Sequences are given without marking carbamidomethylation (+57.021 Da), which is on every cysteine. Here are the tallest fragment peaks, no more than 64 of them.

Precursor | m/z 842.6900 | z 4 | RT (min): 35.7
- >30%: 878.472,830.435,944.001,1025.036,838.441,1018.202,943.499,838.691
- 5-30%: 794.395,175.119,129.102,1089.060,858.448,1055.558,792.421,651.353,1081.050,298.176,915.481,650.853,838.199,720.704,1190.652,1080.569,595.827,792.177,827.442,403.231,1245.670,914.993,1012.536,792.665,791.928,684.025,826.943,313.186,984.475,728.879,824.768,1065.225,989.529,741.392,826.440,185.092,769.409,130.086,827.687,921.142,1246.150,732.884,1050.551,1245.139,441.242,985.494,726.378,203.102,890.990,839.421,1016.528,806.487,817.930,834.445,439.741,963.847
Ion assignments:
- y1 +R, 175.119
- y3 +VE, 403.231
- y8, 984.475
- y12++, 728.879
- y13++ +M, 794.395
- y14++ +K, 858.448
- y15++ +L, 914.993
- y16++ +G, 943.499
- y17++ +Y, 1025.036
- y18++ +Q, 1089.060
- y18+++, 726.378
- y21++ +PSK, 1245.139
- y21+++, 830.435
- y26+++, 1055.558
- b2 +TT, 203.102
- b7, 878.472
- b7++, 439.741
- b10 +PSK, 1190.652
- b10++, 595.827
- b12++ +QY, 741.392
- b14++ +GL, 826.440
- y17-NH3++, 1016.528
- b2-H2O, 185.092
- b3-H2O, 298.176
- b11-H2O++, 650.853
- b11-NH3++, 651.353
- b12-NH3++, 732.884
- b14-NH3++, 817.930
- parent-NH3++++, 838.199
- PSK internal, 313.186
- PSKQ internal, 441.242
- b14++ iso1, 826.943
- b14++ iso2, 827.442
- y16++ iso1, 944.001
Peptide: TTIYKRDPSKQYGLKMKTSRAFFSEVER picked at isotope +1
Estimated confidence: moderate
Also possible: TTIYKRDPSKQ(+0.98)YGLKMKTSRAFFSEVER (very weak)
The extra dalton could be deamidation or an isotope peak.
Protein: Proliferation-associated protein 2G4 (PA2G4, Q9UQ80); Measured neutral mass: 3366.731 Da (M+1 peak)

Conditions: The sample material stems from Homo sapiens. The protease here was trypsin. Ions fragmented via HCD.